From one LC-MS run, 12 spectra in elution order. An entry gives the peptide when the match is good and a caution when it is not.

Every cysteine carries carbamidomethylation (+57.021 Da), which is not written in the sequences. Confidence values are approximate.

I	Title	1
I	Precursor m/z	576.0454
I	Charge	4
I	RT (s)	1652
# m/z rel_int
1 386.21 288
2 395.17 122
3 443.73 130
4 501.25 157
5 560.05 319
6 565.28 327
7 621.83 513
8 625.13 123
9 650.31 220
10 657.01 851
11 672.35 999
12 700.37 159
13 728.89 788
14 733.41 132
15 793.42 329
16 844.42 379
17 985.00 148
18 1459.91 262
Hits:
  M[Oxidation]GKPGQTEITLKDDLPDRDR - 90%
Elemental formula: C95H161N29O35S | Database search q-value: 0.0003
Annotation: 386.21: y6²⁺, 443.73: y7²⁺, 565.28: y9²⁺, 621.83: y10²⁺, 672.35: y11²⁺, 728.89: y12²⁺, 793.42: y13²⁺, 985.00: y17²⁺, 657.01: y17³⁺

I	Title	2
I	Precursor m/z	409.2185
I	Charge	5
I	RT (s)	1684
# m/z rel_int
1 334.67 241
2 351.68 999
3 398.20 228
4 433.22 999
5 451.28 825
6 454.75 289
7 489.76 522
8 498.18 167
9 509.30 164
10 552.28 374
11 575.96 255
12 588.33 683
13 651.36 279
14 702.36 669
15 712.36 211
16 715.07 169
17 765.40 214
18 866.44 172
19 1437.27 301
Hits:
  NGKPNKPDVNLYNHYLR - 90%
Elemental formula: C91H140N28O26 | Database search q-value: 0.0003
Annotation: 588.33: y4, 702.36: y5, 351.68: y5²⁺, 433.22: y6²⁺, 489.76: y7²⁺, 552.28: internal-PNKPD

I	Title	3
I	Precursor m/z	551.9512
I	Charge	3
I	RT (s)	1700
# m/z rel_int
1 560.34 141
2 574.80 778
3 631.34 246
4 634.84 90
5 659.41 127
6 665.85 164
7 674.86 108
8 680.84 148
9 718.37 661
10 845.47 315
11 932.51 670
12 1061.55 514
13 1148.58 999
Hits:
  FASSLSESGEVKVEGK - 99%
Elemental formula: C71H116N18O27 | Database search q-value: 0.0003
Annotation: 560.34: y5, 659.41: y6, 845.47: y8, 932.51: y9, 1061.55: y10, 1148.58: y11, 574.80: y11²⁺, 631.34: y12²⁺, 674.86: y13²⁺, 718.37: y14²⁺, 665.85: y13-H2O²⁺

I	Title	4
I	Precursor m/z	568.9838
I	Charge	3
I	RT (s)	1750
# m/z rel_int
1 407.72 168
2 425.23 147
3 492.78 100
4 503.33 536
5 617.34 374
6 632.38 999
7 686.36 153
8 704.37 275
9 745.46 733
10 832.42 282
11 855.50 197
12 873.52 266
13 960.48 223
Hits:
  KLM[Oxidation]DISQQLETVKR - 90%
Elemental formula: C72H129N21O24S | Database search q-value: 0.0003
Annotation: 503.33: y4, 632.38: y5, 745.46: y6, 873.52: y7, 617.34: b5, 704.37: b6, 832.42: b7, 960.48: b8, 855.50: y7-H2O, 492.78: y8-NH3²⁺, 686.36: b6-H2O, 407.72: b7-H2O²⁺

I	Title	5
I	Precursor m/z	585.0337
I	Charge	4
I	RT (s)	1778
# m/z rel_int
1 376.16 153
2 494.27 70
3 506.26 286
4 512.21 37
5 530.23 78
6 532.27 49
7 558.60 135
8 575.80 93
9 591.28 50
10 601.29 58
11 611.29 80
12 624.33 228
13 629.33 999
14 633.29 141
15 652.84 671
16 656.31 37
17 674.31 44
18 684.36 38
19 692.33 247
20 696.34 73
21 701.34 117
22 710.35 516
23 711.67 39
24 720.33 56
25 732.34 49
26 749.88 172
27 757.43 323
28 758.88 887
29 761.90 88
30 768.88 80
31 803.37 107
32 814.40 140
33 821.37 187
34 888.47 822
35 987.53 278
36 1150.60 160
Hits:
  TSKPYDEPDGPYVMKPVEER - 99%
Elemental formula: C103H157N25O35S | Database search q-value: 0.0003
Annotation: 532.27: y4, 629.33: y5, 757.43: y6, 888.47: y7, 987.53: y8, 494.27: y8²⁺, 1150.60: y9, 575.80: y9²⁺, 624.33: y10²⁺, 652.84: y11²⁺, 710.35: y12²⁺, 758.88: y13²⁺, 506.26: y13³⁺, 674.31: y17³⁺, 692.33: b6, 821.37: b7, 701.34: y12-H2O²⁺, 749.88: y13-H2O²⁺, 814.40: y14-H2O²⁺, 803.37: b7-H2O

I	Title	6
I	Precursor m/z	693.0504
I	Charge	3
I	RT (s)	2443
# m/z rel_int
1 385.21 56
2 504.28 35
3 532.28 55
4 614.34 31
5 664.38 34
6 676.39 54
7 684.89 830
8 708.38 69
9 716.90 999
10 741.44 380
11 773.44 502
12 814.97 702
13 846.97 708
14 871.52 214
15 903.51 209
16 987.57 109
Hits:
  GDVLFLPQRPYM[Oxidation]VLGSLR - 60%
Annotation: 716.90: y12²⁺, 773.44: y13²⁺, 846.97: y14²⁺, 903.51: y15²⁺, 385.21: b4, 532.28: b5, 987.57: y9-CH4SO, 684.89: y12-CH4SO²⁺, 708.38: y12-NH3²⁺, 741.44: y13-CH4SO²⁺, 814.97: y14-CH4SO²⁺, 871.52: y15-CH4SO²⁺, 504.28: a5

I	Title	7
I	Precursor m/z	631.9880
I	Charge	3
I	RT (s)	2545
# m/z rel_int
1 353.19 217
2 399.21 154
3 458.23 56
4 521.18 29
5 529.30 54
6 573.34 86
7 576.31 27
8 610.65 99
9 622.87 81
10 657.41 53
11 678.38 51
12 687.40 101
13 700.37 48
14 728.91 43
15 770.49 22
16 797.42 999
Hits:
  [Gln->pyro-Glu]-QDFM[Oxidation]EVVEFLKKPER - 90%
Elemental formula: C86H132N20O26S | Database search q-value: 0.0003
Annotation: 657.41: y5, 770.49: y6, 573.34: y9²⁺, 622.87: y10²⁺, 687.40: y11²⁺, 521.18: b4, 678.38: y11-H2O²⁺, 610.65: parent-CH4SO³⁺

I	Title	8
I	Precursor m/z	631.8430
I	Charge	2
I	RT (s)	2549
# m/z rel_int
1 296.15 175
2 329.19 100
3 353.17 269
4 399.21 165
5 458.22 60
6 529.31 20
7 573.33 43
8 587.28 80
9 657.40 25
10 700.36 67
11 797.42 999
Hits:
  [Gln->pyro-Glu]-QALGLPLEEPGR - 90%
Elemental formula: C56H91N15O18 | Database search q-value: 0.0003
Annotation: 329.19: y3, 587.28: y5, 700.36: y6, 797.42: y7, 399.21: y7²⁺, 296.15: b3

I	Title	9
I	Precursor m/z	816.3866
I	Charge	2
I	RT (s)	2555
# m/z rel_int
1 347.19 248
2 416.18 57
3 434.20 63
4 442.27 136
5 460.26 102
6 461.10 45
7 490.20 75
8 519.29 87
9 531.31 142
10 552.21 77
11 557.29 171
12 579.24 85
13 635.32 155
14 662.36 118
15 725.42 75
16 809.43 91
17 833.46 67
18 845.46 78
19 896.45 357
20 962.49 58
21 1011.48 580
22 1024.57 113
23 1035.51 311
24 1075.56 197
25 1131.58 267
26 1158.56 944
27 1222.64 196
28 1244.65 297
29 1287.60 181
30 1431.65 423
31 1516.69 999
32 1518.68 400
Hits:
  LSGSEFDSFMAIAEK - 99%
Elemental formula: C72H110N16O25S | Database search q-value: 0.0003
Annotation: 531.31: y5, 662.36: y6, 809.43: y7, 896.45: y8, 1011.48: y9, 1158.56: y10, 1287.60: y11, 1431.65: y13, 1518.68: y14, 442.27: y4-H2O

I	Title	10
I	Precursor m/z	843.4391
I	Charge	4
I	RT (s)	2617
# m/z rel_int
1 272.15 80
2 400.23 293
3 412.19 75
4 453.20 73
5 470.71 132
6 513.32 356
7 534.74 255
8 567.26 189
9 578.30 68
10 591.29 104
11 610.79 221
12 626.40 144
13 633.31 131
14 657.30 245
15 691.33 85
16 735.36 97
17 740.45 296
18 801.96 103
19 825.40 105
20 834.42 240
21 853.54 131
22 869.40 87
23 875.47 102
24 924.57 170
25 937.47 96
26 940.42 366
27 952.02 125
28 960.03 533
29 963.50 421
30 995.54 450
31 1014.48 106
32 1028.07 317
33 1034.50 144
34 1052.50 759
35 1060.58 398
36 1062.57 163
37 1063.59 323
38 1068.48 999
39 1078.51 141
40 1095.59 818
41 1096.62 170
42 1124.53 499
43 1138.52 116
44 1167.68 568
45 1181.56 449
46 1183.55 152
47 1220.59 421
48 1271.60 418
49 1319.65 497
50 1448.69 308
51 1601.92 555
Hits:
  YIDHGAPADQLAEAGLM[Oxidation]PSHIAATALNLIGAPR - 90%
Elemental formula: C148H236N42O46S | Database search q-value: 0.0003
Annotation: 400.23: y4, 513.32: y5, 626.40: y6, 740.45: y7, 924.57: y9, 1167.68: y12, 1601.92: y16, 960.03: y19²⁺, 995.54: y20²⁺, 1095.59: y22²⁺, 657.30: b6, 825.40: b8, 940.42: b9, 470.71: b9²⁺, 1068.48: b10, 534.74: b10²⁺, 1181.56: b11, 591.29: b11²⁺, 691.33: b13²⁺, 735.36: b21³⁺, 1063.59: y22-CH4SO²⁺

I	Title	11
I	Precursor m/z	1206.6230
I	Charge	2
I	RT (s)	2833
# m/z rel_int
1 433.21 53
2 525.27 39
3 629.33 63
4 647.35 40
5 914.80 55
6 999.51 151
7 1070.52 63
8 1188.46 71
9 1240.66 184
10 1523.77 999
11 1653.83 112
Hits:
  TLFGIDIEPADGLAPVWNNDVR - 60%
Annotation: 999.51: y8, 1070.52: y9, 1240.66: y11, 1523.77: y14, 647.35: b6, 629.33: b6-H2O, 433.21: internal-FGID, 525.27: internal-PADGLA

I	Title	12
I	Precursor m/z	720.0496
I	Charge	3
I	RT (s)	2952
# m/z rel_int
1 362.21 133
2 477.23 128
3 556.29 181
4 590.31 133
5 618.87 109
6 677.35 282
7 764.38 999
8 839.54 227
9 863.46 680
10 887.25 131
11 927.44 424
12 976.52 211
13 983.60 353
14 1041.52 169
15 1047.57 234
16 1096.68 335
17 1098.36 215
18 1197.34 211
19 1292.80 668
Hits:
  VLDNGEIEGIAALVSSLDSAGK - 90%
Elemental formula: C92H156N24O35 | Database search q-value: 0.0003
Annotation: 362.21: y4, 477.23: y5, 590.31: y6, 677.35: y7, 764.38: y8, 863.46: y9, 976.52: y10, 1047.57: y11, 927.44: b9

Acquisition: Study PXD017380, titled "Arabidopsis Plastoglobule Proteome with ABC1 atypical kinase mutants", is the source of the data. Sample: Arabidopsis thaliana. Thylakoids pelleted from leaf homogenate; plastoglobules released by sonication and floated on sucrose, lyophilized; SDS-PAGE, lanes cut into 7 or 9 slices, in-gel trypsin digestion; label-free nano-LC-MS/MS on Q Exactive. Recorded for this sample: strain: Col-0; time: 2.5 weeks growth; medium: soil, 16 hour photoperiod. The protease used was trypsin. The measurements were made on Q Exactive.